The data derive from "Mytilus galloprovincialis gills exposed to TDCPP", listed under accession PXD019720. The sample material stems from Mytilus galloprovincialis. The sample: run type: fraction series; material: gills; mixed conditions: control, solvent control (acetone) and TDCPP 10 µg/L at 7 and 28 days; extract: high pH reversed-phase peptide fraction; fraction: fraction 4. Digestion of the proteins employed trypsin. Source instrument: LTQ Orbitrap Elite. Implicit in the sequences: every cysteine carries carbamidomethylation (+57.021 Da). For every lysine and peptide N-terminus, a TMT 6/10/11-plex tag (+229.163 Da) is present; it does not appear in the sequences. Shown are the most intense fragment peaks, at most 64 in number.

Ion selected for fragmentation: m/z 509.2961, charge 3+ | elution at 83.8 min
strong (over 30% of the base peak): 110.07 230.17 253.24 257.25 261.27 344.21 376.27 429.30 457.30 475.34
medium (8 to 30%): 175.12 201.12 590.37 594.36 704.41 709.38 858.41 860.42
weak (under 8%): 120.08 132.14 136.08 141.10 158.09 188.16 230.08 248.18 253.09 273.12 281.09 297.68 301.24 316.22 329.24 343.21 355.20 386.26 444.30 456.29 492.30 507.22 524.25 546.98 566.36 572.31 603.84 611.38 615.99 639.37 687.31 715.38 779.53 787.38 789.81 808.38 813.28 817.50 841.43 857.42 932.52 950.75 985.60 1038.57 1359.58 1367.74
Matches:
  NLHDLNDVK (99%)
Modifications: only the fixed ones | Chemical formula: C61[13C]8H114N16[15N]2O20 | Monoisotopic mass: 1524.8666 Da | Error: -0.1 ppm | Explained intensity: 58% | Bonds covered: 8 of 8 | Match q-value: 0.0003
Fragment annotation: y1 376.27, y2 475.34, y3 590.37, y4 704.41, y5 817.50, y6 932.52, b1 344.21, b2 457.30, b3 594.36, b3++ 297.68, b4 709.38, b4++ 355.20, a1 316.22, a2 429.30, a3 566.36, ND internal 230.08, HD internal 253.09, immonium H 110.07, cleaved tag 230.17